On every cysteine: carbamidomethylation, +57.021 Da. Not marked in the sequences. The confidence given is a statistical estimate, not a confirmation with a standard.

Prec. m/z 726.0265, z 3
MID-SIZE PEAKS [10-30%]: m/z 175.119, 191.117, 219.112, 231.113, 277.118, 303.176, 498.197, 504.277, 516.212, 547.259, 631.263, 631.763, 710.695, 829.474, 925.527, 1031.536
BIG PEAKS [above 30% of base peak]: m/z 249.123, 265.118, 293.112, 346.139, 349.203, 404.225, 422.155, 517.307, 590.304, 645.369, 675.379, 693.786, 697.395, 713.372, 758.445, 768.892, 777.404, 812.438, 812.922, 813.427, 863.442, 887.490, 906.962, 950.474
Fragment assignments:
y15 2+ isotope 813.427
y13 2+ 713.372
a2 249.123
y15 2+ 812.922
y7 812.438
y18 2+ 950.474
y14 2+ 777.404
y14-NH3 2+ 768.892
y16 2+ 863.442
b3-H2O 346.139
y4 517.307
y6 675.379
y17 2+ 906.962
b2 277.118
y1 175.119
y8 925.527
y2 303.176
y9-NH3 2+ 504.277
Proposed peptide: EFSSTAQGNTEVIHTGTLQR - very high
Modifications: none | Chemical formula: C91H146N28O34 | Monoisotopic mass: 2175.0556 Da | Error: +0.9 ppm | Observed mass: 2175.058 Da | Order not shown by the fragments: E1-F2, G8-V12, T15-G16, T17-L18

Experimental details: The sample material stems from Homo sapiens. The sample: strain: U2OS; treatment: untreated; time: 0 h; extract: His10-SUMO-2 conjugate purification (denaturing). The digest was prepared with trypsin. Frag. method: HCD.